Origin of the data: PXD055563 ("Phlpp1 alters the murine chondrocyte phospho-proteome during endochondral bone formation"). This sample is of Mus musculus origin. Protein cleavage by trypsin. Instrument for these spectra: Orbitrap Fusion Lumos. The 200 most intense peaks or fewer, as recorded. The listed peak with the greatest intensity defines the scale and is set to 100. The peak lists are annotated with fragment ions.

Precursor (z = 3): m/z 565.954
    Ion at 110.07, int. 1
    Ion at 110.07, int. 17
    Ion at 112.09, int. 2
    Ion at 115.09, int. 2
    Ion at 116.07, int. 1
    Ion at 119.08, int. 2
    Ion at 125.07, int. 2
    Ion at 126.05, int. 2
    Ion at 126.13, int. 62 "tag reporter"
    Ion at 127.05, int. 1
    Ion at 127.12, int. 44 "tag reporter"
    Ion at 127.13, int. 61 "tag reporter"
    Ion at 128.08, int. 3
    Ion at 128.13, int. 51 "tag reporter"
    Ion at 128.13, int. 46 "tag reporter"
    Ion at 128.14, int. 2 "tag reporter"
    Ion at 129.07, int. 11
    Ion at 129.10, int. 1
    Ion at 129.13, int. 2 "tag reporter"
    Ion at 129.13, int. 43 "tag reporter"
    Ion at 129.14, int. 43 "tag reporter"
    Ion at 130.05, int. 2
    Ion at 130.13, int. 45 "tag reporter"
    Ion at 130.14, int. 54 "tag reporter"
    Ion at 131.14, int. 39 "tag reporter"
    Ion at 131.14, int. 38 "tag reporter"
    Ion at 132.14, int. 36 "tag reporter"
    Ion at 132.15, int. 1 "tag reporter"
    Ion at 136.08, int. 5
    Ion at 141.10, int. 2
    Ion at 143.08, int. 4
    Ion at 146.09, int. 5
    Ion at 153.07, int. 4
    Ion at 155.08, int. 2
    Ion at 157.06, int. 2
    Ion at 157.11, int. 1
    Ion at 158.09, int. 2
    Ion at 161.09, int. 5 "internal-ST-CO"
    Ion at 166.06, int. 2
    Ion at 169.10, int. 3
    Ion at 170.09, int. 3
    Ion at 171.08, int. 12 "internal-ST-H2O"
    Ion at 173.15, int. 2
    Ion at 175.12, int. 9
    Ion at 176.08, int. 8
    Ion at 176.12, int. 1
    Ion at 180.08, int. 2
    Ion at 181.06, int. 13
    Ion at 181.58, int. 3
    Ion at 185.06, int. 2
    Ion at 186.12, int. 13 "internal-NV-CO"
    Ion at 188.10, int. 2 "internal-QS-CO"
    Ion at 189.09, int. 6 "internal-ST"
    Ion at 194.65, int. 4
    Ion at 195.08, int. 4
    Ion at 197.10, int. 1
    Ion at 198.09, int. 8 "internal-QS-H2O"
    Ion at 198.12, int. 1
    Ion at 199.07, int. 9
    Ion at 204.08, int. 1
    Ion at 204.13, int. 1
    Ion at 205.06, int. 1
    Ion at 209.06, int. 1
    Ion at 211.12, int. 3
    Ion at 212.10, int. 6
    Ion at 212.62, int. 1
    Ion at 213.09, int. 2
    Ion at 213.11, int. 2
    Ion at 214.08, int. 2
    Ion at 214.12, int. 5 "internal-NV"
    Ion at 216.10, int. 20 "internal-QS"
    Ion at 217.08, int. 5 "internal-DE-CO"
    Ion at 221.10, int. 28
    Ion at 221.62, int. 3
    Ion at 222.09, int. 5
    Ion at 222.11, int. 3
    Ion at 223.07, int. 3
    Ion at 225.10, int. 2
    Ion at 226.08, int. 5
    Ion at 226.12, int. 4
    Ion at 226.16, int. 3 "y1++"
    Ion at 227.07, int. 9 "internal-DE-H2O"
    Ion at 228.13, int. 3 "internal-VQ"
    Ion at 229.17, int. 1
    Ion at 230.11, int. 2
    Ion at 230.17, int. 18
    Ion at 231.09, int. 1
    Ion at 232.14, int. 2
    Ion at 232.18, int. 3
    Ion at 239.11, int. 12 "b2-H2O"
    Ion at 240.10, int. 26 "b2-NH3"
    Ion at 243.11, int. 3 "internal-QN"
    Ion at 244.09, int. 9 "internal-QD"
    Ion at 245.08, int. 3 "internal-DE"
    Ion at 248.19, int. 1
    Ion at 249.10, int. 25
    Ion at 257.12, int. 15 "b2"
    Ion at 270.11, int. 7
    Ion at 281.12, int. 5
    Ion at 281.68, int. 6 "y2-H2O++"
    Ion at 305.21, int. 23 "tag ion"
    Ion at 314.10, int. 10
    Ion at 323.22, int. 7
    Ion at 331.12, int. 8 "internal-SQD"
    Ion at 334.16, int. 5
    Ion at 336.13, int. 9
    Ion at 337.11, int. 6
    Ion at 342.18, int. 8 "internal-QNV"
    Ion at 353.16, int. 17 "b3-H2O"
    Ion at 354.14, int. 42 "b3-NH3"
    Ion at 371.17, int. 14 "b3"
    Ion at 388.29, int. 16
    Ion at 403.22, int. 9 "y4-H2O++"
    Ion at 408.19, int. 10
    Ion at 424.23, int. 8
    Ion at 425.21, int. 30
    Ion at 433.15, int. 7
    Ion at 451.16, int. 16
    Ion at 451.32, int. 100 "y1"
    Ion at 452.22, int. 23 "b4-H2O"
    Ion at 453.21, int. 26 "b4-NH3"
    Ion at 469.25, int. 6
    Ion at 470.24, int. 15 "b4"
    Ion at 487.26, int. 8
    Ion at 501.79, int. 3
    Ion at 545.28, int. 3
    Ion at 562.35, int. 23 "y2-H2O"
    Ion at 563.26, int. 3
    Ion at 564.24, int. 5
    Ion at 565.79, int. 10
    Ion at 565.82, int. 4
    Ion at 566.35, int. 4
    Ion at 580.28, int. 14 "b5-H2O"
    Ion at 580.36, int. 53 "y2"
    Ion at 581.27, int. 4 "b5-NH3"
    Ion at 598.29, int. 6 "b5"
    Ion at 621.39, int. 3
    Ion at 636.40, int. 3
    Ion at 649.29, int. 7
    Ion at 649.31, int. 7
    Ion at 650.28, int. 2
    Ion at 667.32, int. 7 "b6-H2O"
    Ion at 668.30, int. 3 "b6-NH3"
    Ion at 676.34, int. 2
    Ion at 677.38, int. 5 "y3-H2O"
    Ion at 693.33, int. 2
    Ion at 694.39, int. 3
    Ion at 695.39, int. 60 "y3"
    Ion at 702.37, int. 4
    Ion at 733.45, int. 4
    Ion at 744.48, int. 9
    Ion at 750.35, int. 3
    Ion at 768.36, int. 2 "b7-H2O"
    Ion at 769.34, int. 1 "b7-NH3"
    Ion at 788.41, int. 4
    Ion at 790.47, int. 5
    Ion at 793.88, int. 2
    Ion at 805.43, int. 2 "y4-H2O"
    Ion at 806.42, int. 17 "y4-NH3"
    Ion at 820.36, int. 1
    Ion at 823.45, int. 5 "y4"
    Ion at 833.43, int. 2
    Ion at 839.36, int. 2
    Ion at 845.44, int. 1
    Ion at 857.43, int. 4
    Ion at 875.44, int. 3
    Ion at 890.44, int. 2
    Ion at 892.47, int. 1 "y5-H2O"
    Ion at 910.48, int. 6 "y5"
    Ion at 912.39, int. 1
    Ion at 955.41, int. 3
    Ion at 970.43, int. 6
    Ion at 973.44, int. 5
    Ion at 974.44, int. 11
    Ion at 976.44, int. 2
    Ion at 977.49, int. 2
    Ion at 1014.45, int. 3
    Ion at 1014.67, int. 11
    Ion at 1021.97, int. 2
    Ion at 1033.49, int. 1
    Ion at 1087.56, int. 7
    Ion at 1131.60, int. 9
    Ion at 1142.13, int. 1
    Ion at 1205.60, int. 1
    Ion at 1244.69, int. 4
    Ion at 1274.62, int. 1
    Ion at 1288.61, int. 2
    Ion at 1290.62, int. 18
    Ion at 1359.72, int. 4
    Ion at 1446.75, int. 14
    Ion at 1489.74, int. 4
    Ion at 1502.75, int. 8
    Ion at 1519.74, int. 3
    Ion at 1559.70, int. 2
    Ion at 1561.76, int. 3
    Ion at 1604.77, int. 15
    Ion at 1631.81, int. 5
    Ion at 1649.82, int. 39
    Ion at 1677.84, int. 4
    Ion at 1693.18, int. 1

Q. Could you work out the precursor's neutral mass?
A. Computed: 1694.840 Da. Method: (m/z − 1.00728) × 3.

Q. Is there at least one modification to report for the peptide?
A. Yes. On the peptide: a TMTpro tag on K12.

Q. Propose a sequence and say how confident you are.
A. QQNVQSTSQDEK(+304.21), very strong, 99%

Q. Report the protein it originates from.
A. WASH complex subunit 4 (Washc4, Q3UMB9), residues 1090 to 1101.

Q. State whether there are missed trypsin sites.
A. There are none.